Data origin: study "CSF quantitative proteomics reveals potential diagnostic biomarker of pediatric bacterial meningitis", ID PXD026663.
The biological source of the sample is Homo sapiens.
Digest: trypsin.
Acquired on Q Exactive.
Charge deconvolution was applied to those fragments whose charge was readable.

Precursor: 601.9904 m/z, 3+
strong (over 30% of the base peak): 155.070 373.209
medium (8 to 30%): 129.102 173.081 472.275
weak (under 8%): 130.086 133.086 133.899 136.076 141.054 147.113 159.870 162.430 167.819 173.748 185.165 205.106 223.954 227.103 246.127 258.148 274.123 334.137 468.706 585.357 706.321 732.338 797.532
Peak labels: y1 = 147.113, y3 = 373.209, y4 = 472.275, y5 = 585.357, b2 = 274.123, b6 = 706.321, y1-H2O = 129.102, y1-NH3 = 130.086, y2-H2O = 258.148, a2 = 246.127, internal-GEF = 334.137
Sequence: C(cam)LVGEFVSDVLLVPEK (strong, 90%)
Elemental formula: C82H134N18O25S
Error: +0.3 ppm
Bonds covered: 6 of 15
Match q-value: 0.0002
Species: Homo sapiens
Precursor neutral mass: 1802.949 Da